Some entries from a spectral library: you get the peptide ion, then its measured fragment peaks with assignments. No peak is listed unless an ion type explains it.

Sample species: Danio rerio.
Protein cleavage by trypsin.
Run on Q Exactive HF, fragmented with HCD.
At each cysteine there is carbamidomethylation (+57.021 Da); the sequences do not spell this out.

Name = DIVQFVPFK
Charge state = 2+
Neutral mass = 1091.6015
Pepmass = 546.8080
       mz Intensity assignment
  201.123      9999        a2
  228.135      1666 internal-VQ
  229.119      3449        b2
  245.127      1244 internal-PF
  391.233      9667        y3
  490.300      1501        y4
  637.373      2685        y5
  748.401      2495    y6-NH3
  765.430      2646        y6
  864.504      2457        y7
Est. probability: 0.99

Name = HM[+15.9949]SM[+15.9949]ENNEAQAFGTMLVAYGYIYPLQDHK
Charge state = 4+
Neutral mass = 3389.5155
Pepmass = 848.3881
       mz Intensity assignment
  200.102      2070      y3++
  244.094      1925 internal-EN
  430.140      1874  b7-NH3++
  438.651      1756      b7++
  494.166      1613  b8-H2O++
  494.663      5306  b8-NH3++
  503.174      9999      b8++
  519.167      1906        b4
  538.694      2821      b9++
  638.237      6074     b11++
  720.371      1777    y6-NH3
  737.393      9106        y6
  762.249      2131        b6
  876.301      2574        b7
  900.455      7304        y7
  984.995      2070     y17++
  985.498      3304 y17++ 13C
 1005.343      2299        b8
 1013.542      2933        y8
 1058.525      2012     y18++
 1059.030      3315 y18++ 13C
 1076.376      1888        b9
 1094.057      1856     y19++
 1149.565      1612 y20-NH3++
 1158.596      2180    y9-H2O
 1176.609      2494        y9
 1233.630      5658       y10
 1396.690      2570       y11
 1467.723      4087       y12
Est. probability: 0.99

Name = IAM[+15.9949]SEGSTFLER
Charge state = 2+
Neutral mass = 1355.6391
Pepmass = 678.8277
       mz Intensity assignment
  157.133      2323        a2
  175.119      2370        y1
  185.129      1816        b2
  417.246      1795        y3
  577.762      1953 y10-H2O++
  809.409      9521        y7
  938.458      2649        y8
 1025.486      9999        y9
Est. probability: 0.99

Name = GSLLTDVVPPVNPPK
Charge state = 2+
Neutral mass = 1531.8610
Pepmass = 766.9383
       mz Intensity assignment
  147.113      1006        y1
  240.135      1876    b3-H2O
  258.146      1340        b3
  341.219      2478        y3
  465.281       957  y9-NH3++
  472.280      1019        b5
  668.359       987    b7-H2O
  748.433      9999        y7
  847.500      3051        y8
 1061.583      1036       y10
 1162.651      1991       y11
Est. probability: 0.99